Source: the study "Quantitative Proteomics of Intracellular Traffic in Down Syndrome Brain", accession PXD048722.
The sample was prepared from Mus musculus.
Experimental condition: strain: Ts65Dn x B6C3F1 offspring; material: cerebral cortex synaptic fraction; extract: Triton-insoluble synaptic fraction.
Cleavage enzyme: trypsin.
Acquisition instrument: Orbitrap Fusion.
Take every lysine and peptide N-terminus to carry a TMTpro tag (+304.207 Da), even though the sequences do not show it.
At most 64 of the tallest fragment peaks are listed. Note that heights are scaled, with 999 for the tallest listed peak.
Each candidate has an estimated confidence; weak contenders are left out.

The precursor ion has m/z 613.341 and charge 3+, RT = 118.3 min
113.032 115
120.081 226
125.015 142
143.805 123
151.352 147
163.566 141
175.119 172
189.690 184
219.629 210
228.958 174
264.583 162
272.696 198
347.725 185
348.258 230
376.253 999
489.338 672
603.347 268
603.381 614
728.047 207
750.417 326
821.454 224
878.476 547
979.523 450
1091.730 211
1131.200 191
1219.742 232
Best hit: AINQQTGAFVEISR 0.99
Modifications: only the fixed ones
Elemental formula: C74[13C]7H133N21[15N]2O25
Calculated mass: 1837.0019 Da
Share of listed intensity explained: 64%
Protein: Far upstream element-binding protein 2 (Khsrp, Q3U0V1)
Precursor neutral mass: 1837.001 Da
Annotated peaks:
376.253: b1
489.338: b2
603.381: b3
878.476: y8
979.523: y9
750.417: y6
603.347: y5
348.258: a1
120.081: F immonium
821.454: y7
175.119: y1